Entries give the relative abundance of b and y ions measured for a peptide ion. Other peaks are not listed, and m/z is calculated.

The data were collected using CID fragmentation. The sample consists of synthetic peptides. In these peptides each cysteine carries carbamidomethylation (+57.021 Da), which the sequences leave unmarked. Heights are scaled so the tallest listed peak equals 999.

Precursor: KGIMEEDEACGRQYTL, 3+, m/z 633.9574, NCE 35
233.15 50 y2
396.21 10 y3
449.22 50 y7^2
466.71 20 b8^2
484.73 20 y8^2
502.22 60 b9^2
524.27 20 y4
559.29 40 b5
582.24 40 b10^2
606.77 20 y10^2
610.75 20 b11^2
688.33 50 b6
737.39 50 y6
752.83 100 b13^2
803.36 30 b7
834.36 639 b14^2
884.89 999 b15^2
886.38 230 y15^2
897.42 40 y7
932.40 50 b8
1003.44 50 b9

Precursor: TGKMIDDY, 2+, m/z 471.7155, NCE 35
159.08 40 b2
182.08 639 y1
287.17 70 b3
297.11 300 y2
323.67 20 b6^2
381.18 899 b7^2
392.68 10 y6^2
412.14 280 y3
418.21 160 b4
525.22 70 y4
531.30 689 b5
646.32 440 b6
656.26 110 y5
761.35 999 b7
784.35 130 y6
841.38 80 y7

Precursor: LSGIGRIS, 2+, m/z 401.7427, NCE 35
201.12 400 b2
219.13 20 y2
258.14 60 b3
292.68 20 b6^2
301.68 60 y6^2
345.20 40 y7^2
349.22 120 b7^2
371.23 280 b4
375.24 30 y3
428.25 20 b5
432.26 739 y4
545.34 120 y5
584.35 40 b6
602.36 999 y6
689.39 220 y7
697.44 60 b7

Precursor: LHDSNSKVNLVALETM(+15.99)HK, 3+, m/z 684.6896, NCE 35
227.11 10 b4^2
251.15 260 b2
266.63 20 y4^2
284.17 50 y2
327.65 80 b6^2
331.15 20 y5^2
366.18 70 b3
387.69 30 y6^2
391.69 30 b7^2
423.21 60 y7^2
431.21 60 y3
441.23 30 b8^2
453.21 40 b4
472.75 60 y8^2
498.25 90 b9^2
529.29 40 y9^2
532.25 200 y4
554.79 180 b10^2
567.25 70 b5
586.31 70 y10^2
604.33 340 b11^2
635.84 130 y11^2
639.84 180 b12^2
654.28 150 b6
661.30 210 y5
696.39 30 b13^2
699.89 20 y12^2
743.41 60 y13^2
760.91 110 b14^2
774.38 240 y6
782.38 110 b7
800.43 30 y14^2
811.43 80 b15^2
843.95 200 y15^2
845.42 539 y7
881.45 60 b8
884.95 50 b16^2
901.46 999 y16^2
944.49 350 y8
953.48 80 b17^2
969.99 20 y17^2
995.49 40 b9
1057.57 10 y9
1108.57 60 b10
1171.61 70 y10
1207.64 20 b11
1270.68 30 y11
1278.68 10 b12

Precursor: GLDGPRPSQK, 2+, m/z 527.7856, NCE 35
171.11 20 b2
286.14 20 b3
356.71 10 y6^2
385.22 999 y7^2
442.73 130 y8^2
454.73 20 b9^2
459.26 70 y4
499.27 20 y9^2
596.32 90 b6
712.41 40 y6
769.43 50 y7
780.40 30 b8
884.46 60 y8
908.46 130 b9

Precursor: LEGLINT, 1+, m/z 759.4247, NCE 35
234.11 20 y2
243.13 50 b2
300.16 190 b3
347.19 100 y3
413.24 470 b4
460.28 20 y4
517.30 110 y5
526.32 969 b5
640.37 999 b6
646.34 40 y6

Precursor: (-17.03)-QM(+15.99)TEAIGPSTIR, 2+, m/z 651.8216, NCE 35
288.20 20 y2
360.12 20 b3
389.25 10 y3
489.16 50 b4
522.79 10 y10^2
560.20 330 b5
573.34 120 y5
630.36 999 y6
673.29 480 b6
730.31 100 b7
743.44 160 y7
814.48 70 y8
1128.52 10 b11

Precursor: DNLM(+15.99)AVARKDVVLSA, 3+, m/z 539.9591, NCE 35
177.09 100 y2
230.08 50 b2
290.17 30 y3
343.16 20 b3
389.24 10 y4
444.22 30 b8^2
479.79 20 y9^2
488.31 10 y5
490.20 40 b4
508.27 90 b9^2
529.32 30 y10^2
561.23 20 b5
564.84 40 y11^2
615.32 70 b11^2
638.36 160 y12^2
660.30 40 b6
664.85 250 b12^2
694.90 300 y13^2
721.40 999 b13^2
731.34 30 b7
751.92 20 y14^2
764.91 749 b14^2
887.44 20 b8

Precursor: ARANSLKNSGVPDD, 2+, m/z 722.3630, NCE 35
249.07 20 y2
346.12 759 y3
413.23 20 b4
428.24 20 b8^2
445.19 20 y4
471.76 10 b9^2
500.26 20 b5
549.80 100 b11^2
589.25 120 y6
598.33 90 b12^2
608.79 20 y12^2
613.34 150 b6
655.84 569 b13^2
703.29 20 y7
741.44 200 b7
831.38 30 y8
855.48 60 b8
942.51 20 b9
944.47 10 y9
999.53 50 b10
1031.50 20 y10
1098.60 999 b11
1216.58 20 y12

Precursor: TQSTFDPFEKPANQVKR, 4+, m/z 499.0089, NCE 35
230.11 80 b2
438.58 599 y11^3
470.79 10 y8^2
476.92 20 y12^3
525.95 60 y13^3
559.63 130 y14^3
588.64 999 y15^3
657.37 30 y11^2
680.29 40 b6
715.42 30 y6
788.42 40 y13^2

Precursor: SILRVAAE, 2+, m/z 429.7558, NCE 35
148.06 240 y1
201.12 330 b2
219.10 430 y2
290.13 50 y3
314.21 50 b3
320.71 20 b6^2
329.70 30 y6^2
356.23 110 b7^2
386.24 10 y7^2
389.20 60 y4
470.31 80 b4
545.30 120 y5
569.38 120 b5
640.41 719 b6
658.39 999 y6
711.45 470 b7